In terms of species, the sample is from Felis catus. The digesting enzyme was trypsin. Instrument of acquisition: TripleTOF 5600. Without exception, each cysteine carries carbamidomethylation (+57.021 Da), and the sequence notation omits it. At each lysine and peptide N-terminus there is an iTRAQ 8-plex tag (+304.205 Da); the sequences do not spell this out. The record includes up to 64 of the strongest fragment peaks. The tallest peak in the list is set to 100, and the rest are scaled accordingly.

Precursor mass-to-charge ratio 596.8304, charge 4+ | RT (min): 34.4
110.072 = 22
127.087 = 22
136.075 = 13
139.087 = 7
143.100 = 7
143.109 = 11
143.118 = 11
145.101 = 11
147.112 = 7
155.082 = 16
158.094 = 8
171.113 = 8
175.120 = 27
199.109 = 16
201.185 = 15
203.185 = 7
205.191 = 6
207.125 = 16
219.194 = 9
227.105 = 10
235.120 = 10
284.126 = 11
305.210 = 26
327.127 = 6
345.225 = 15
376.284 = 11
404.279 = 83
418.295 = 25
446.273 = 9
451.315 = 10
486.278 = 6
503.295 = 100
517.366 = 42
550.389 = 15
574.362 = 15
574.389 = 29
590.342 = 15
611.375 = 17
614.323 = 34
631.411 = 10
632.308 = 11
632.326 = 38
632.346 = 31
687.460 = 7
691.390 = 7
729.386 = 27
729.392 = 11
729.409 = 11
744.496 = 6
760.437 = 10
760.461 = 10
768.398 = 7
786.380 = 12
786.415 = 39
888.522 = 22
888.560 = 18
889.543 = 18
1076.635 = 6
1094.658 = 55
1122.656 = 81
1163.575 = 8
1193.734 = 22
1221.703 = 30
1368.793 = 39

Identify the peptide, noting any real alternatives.
VIGLGSGPHVFMVGPEGTGIR
Match confidence: 99%

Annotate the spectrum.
{"y5": 503.295, "b1": 404.279, "b9": 1122.656, "a9": 1094.658, "b2": 517.366, "b11": 1368.793, "y8": 786.415, "y6": 632.326, "y6-H2O": 614.323, "b10": 1221.703, "b3": 574.389, "y7": 729.386, "y1": 175.120, "internal GP-CO": 127.087, "a10": 1193.734, "immonium H": 110.072, "b7": 888.560, "b10++": 611.375, "internal PE-CO": 199.109, "internal GP": 155.082, "internal PH-CO": 207.125, "y3": 345.225, "internal IG-CO": 143.118, "a1": 376.284, "internal GPE": 284.126, "internal PE": 227.105, "internal PH": 235.120, "y4": 446.273, "y1-NH3": 158.094, "y11": 1163.575, "internal IG": 171.113, "b4": 687.460, "y8-H2O": 768.398, "b5": 744.496}

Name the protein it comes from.
Butyrophilin subfamily 1 member A1 (BTN1A1, A0ABI7YGU3), residues 141 to 161.

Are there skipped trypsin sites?
Count: 0.